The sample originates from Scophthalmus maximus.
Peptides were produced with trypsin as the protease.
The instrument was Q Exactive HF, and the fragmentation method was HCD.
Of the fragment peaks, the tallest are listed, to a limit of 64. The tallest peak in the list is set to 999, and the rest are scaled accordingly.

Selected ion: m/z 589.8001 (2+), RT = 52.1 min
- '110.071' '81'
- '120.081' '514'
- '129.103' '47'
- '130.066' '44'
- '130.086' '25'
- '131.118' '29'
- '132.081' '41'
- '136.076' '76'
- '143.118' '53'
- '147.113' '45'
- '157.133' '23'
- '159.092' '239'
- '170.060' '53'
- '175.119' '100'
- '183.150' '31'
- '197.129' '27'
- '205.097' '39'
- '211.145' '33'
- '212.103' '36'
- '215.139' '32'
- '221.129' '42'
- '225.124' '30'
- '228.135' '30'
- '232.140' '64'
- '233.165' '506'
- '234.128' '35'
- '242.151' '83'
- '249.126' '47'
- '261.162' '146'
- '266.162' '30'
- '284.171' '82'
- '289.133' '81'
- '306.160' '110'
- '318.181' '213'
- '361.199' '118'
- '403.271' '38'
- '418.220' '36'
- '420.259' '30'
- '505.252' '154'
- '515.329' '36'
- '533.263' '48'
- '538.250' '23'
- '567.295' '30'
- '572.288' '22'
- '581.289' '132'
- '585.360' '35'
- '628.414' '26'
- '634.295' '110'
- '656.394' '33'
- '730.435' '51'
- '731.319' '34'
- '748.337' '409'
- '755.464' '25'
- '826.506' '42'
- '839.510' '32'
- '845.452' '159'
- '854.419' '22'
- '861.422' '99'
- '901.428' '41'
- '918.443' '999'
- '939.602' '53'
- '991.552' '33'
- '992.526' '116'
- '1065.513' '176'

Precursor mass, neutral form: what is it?
1177.586 Da, from (m/z − 1.00728) × 2.

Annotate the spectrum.
y1 +R at 175.119, y2 +G at 232.140, y3 +W at 418.220, y4 +S at 505.252, y5 +E at 634.295, y6 +N at 748.337, y7 +L at 861.422, y8 +G at 918.443, y9 +F at 1065.513, y9++ at 533.263, b2 +LF at 261.162, b3 +G at 318.181, a2 at 233.165, parent-NH3++ at 581.289, FG internal at 205.097, LN internal at 228.135, Imm-F at 120.081, Imm-W at 159.092

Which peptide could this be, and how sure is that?
#1 LFGLNESWGR: confident, 99%

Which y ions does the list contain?
y1, y2, y3, y4, y5, y6, y7, y8 and y9.

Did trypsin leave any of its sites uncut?
There are none.